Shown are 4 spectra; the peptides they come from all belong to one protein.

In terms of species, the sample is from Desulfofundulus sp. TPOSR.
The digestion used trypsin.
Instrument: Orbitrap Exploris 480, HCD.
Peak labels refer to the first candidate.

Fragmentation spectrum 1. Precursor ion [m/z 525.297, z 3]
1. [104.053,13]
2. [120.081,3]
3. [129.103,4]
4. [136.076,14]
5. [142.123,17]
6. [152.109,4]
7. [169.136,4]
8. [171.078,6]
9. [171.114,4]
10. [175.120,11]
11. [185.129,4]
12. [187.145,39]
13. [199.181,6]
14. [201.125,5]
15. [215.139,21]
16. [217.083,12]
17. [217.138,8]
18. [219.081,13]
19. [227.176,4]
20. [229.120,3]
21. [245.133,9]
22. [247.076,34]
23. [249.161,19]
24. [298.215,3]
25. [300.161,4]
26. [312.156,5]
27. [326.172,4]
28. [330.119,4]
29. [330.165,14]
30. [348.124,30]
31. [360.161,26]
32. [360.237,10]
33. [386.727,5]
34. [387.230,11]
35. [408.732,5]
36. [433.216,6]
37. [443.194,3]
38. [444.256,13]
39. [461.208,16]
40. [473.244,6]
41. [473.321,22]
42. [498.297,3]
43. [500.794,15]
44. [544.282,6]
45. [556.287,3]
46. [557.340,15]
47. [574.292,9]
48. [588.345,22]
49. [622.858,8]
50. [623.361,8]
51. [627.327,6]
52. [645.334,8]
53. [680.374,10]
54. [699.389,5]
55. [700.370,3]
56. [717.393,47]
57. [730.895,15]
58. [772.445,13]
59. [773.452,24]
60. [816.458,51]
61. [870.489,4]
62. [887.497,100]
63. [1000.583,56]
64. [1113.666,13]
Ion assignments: 104.053 is M immonium; 152.109 is y_2++; 171.114 is int. AV; 175.120 is y_1; 185.129 is int. LA; 187.145 is a_2; 199.181 is int. LL-CO; 201.125 is int. VE-CO; 215.139 is b_2; 217.083 is int. TD; 217.138 is int. ML-CO; 219.081 is int. DM-CO; 227.176 is int. LL; 229.120 is int. VE; 245.133 is int. ML; 247.076 is int. DM; 298.215 is int. LLA; 312.156 is b_3-H2O; 330.165 is b_3; 348.124 is int. TDM; 360.161 is int. DML; 360.237 is y_3; 408.732 is y_7++; 433.216 is a_4; 443.194 is b_4-H2O; 444.256 is y_8++; 461.208 is b_4; 473.244 is int. DMLL; 473.321 is y_4; 500.794 is y_9++; 556.287 is b_5-H2O; 557.340 is y_10++; 574.292 is b_5; 588.345 is y_5; 622.858 is y_11++; 623.361 is y_11++ 13C; 680.374 is y_12++; 699.389 is y_6-H2O; 717.393 is y_6; 730.895 is y_13++; 816.458 is y_7; 887.497 is y_8; 1000.583 is y_9; 1113.666 is y_10
ID: ITDMLLAVEDIGKR
Confidence in the match: secure, 99%

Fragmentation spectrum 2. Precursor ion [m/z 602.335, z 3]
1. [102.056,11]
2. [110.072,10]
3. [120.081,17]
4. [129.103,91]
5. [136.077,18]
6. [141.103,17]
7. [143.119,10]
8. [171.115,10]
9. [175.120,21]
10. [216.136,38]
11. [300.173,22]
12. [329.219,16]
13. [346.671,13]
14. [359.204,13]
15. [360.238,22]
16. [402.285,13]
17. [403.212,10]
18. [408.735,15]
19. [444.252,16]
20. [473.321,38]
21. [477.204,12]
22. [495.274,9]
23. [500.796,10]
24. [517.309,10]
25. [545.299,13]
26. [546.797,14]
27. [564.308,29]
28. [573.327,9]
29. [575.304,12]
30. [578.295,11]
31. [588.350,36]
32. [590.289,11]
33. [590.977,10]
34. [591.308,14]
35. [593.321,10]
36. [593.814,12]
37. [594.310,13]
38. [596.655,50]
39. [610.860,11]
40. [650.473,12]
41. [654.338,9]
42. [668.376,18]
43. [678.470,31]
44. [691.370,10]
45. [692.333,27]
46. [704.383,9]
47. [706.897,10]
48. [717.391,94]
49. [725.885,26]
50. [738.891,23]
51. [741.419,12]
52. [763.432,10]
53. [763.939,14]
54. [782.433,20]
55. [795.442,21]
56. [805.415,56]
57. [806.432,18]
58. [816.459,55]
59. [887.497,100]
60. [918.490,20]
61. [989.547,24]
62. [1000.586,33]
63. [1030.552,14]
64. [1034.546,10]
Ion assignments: 102.056 is E immonium; 143.119 is int. AV-CO; 171.115 is int. AV; 175.120 is y_1; 216.136 is b_2; 329.219 is b_3; 346.671 is b_6++; 359.204 is y_6++; 360.238 is y_3; 403.212 is b_7++; 408.735 is y_7++; 444.252 is y_8++; 473.321 is y_4; 477.204 is int. ITDM[Oxidation]; 495.274 is b_9++; 500.796 is y_9++; 545.299 is b_5; 573.327 is y_15+++; 588.350 is y_5; 596.655 is precursor-NH3+++; 692.333 is b_6; 706.897 is y_13-CH4SO++; 717.391 is y_6; 738.891 is y_13++; 741.419 is b_7-CH4SO; 795.442 is y_14++; 805.415 is b_7; 816.459 is y_7; 887.497 is y_8; 918.490 is b_8; 989.547 is b_9; 1000.586 is y_9
ID: SKITDM[Oxidation]LLAVEDIGKR
Confidence in the match: secure, 99%

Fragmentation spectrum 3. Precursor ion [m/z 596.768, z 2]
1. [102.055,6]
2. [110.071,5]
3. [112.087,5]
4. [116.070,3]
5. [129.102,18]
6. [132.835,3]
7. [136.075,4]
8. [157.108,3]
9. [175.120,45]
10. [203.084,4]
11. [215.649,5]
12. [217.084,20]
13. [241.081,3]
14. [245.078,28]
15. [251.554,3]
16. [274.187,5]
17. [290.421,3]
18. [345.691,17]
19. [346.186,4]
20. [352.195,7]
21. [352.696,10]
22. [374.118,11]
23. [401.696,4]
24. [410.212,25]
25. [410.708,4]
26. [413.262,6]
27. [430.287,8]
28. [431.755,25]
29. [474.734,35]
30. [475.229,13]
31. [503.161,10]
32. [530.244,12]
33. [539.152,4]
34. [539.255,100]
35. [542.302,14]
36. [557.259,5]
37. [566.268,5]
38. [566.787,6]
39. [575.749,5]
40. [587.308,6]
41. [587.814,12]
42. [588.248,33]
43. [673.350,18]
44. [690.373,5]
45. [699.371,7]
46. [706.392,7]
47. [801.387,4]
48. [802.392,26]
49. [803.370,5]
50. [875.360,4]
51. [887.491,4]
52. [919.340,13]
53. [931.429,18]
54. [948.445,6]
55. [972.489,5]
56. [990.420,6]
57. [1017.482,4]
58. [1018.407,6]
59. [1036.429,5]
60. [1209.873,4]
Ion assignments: 102.055 is E immonium; 112.087 is R-NH3 immonium; 157.108 is y_1-H2O; 175.120 is y_1; 217.084 is a_2; 245.078 is b_2; 274.187 is y_2; 345.691 is y_5++; 374.118 is b_3; 401.696 is y_6-NH3++; 410.212 is y_6++; 413.262 is y_3-NH3; 430.287 is y_3; 474.734 is y_7++; 503.161 is b_4; 530.244 is y_8-H2O++; 539.255 is y_8++; 542.302 is y_4-NH3; 588.248 is precursor-NH3++; 673.350 is y_5-NH3; 690.373 is y_5; 802.392 is y_6-NH3; 919.340 is b_7; 931.429 is y_7-NH3; 948.445 is y_7; 990.420 is a_8; 1018.407 is b_8
ID: DEEEMERVR
Confidence in the match: secure, 99%

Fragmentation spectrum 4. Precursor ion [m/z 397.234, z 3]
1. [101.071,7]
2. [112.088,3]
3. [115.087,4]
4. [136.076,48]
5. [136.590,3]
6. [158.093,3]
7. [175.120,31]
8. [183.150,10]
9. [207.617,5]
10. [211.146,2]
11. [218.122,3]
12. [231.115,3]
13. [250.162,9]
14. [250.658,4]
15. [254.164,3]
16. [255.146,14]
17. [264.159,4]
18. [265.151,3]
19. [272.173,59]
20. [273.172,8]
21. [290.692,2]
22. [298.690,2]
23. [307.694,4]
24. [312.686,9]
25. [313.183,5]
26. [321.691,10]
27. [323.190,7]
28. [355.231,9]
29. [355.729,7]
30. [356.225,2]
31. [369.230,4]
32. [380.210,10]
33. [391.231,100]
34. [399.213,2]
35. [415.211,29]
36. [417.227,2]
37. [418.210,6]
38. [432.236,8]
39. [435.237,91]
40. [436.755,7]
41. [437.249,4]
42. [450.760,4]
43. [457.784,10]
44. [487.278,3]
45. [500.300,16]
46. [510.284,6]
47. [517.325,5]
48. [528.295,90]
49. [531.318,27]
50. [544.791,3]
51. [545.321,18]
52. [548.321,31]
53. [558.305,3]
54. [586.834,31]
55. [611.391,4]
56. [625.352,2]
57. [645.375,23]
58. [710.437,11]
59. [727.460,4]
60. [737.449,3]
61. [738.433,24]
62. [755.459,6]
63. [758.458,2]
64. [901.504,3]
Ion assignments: 101.071 is a_1; 112.088 is R-NH3 immonium; 136.076 is Y immonium; 136.590 is y_2++; 158.093 is y_1-NH3; 175.120 is y_1; 183.150 is int. LP-CO; 207.617 is b_3-H2O++; 211.146 is int. LP; 218.122 is y_3++; 254.164 is y_2-H2O; 255.146 is y_2-NH3; 264.159 is b_4-H2O++; 272.173 is y_2; 312.686 is b_5-H2O++; 321.691 is b_5++; 323.190 is y_5++; 369.230 is b_6-H2O++; 391.231 is precursor-H2O+++; 415.211 is b_3-NH3; 417.227 is y_3-H2O; 418.210 is y_3-NH3; 432.236 is b_3; 435.237 is y_3; 450.760 is b_7-H2O++; 457.784 is y_7++; 517.325 is a_4; 528.295 is b_4-NH3; 531.318 is y_8++; 545.321 is b_4; 548.321 is y_4; 625.352 is b_5-NH3; 645.375 is y_5; 727.460 is a_6; 737.449 is b_6-H2O; 738.433 is b_6-NH3; 755.459 is b_6; 758.458 is y_6; 901.504 is b_7-NH3
ID: QFRLPIYPR
Confidence in the match: secure, 99%

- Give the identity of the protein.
  Glycolate oxidase (SAMN02745219_02946, A0A1M6KQQ4, Desulfofundulus thermosubterraneus).

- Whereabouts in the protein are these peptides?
  QFRLPIYPR (63-71), SKITDMLLAVEDIGKR (347-362), ITDMLLAVEDIGKR (349-362), DEEEMERVR (388-396).

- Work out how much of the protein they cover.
  Covered: 34 of 461 residues = 7%.